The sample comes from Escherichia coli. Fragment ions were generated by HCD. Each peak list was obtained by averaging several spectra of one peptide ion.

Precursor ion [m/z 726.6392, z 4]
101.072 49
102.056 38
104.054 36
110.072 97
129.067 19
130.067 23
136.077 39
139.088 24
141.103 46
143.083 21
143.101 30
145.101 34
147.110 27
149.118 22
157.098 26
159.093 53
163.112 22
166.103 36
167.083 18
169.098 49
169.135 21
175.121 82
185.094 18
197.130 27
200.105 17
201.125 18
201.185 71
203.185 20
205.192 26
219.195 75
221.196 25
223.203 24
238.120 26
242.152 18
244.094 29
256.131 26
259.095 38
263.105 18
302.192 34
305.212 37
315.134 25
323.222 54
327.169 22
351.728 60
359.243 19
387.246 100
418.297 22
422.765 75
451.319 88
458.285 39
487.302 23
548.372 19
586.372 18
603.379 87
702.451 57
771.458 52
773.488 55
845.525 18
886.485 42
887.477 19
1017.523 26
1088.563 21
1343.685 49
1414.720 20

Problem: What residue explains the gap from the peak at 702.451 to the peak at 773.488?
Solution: The gap comes to 71.037. The residue that fits is alanine (A), residue mass 71.037.

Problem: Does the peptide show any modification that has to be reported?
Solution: Yes; an iTRAQ 8-plex tag on the N-terminus.

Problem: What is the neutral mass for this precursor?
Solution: In daltons, 2902.528, from (m/z − 1.00728) × 4.

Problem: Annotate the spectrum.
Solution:
y1: 175.121
y3: 359.243
y4: 487.302
y5: 586.372
y7: 771.458
y8: 886.485
y9: 1017.523
y10: 1088.563
y13: 1343.685
y14: 1414.720
b3: 603.379
b4: 702.451
b5: 773.488
internal AAG: 200.105
internal APS-H2O: 238.120
internal VAA: 242.152
internal GAD: 244.094
internal APS: 256.131
internal AGAD: 315.134
internal APSA: 327.169
imm(Q): 101.072
imm(M): 104.054
intact tag: 305.212
y8+i: 887.477

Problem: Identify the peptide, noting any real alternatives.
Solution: [iTRAQ8plex]-QAVVAAAAGADFIAPSAAMDGQVQAIR
Probability: 99%

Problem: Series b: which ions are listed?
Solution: b3, b4 and b5.

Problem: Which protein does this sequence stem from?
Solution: Delta-aminolevulinic acid dehydratase (hemB, P0ACB2), residues 150 to 176.